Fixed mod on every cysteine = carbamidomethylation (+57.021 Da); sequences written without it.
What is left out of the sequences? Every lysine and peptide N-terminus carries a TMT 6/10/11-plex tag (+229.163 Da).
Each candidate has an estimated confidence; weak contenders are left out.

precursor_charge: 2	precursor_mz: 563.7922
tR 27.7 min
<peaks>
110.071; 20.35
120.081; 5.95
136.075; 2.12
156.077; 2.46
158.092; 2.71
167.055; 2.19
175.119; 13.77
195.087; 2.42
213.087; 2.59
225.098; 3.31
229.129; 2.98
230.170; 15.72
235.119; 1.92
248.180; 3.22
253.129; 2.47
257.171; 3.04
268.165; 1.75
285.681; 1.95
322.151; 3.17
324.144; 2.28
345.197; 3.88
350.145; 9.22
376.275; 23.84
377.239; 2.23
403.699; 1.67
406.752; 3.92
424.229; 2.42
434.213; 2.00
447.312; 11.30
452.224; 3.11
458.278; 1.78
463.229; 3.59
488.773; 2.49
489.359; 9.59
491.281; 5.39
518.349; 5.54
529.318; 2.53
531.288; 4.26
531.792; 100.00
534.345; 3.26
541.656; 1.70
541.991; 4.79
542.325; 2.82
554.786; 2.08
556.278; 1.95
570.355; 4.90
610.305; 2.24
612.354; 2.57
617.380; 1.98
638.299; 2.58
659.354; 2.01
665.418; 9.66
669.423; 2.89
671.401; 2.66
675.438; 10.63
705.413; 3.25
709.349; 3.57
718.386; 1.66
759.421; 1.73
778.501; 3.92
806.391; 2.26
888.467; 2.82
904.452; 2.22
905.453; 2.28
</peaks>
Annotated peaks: 120.081 [immonium F] | 158.092 [y1-NH3] | 175.119 [y1] | 230.170 [whole tag] | 345.197 [b1] | 458.278 [b2] | 529.318 [b3] | 531.792 [p-CH4SO++] | 554.786 [p-H2O++] | 612.354 [b4-CH4SO] | 718.386 [y6-CH4SO] | 759.421 [b5-CH4SO] | 888.467 [b6-CH4SO]
Likeliest peptide: DLAM(+15.99)FER
Probability: 0.90
Competing matches: n/a
Chemical formula: C46[13C]4H80N11[15N]O15S; Precursor error: +0.6 ppm; Intensity explained: 42%; From protein: Tetratricopeptide repeat protein (DQK91_17545, A0A6P1ZC57); Residues: 206-212; Organism: Oceanidesulfovibrio marinus; Stretches of unproven order: M4-E6

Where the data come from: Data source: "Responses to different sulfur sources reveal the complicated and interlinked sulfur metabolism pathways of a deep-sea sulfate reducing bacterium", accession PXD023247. The material is from Oceanidesulfovibrio marinus. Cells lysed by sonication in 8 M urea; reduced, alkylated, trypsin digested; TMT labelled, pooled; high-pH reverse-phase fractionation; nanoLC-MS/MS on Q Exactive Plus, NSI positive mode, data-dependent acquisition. Experimental condition: run type: fraction series; strain: CS1; material: cells. The digesting enzyme was trypsin. Data were collected with HCD fragmentation on Q Exactive Plus.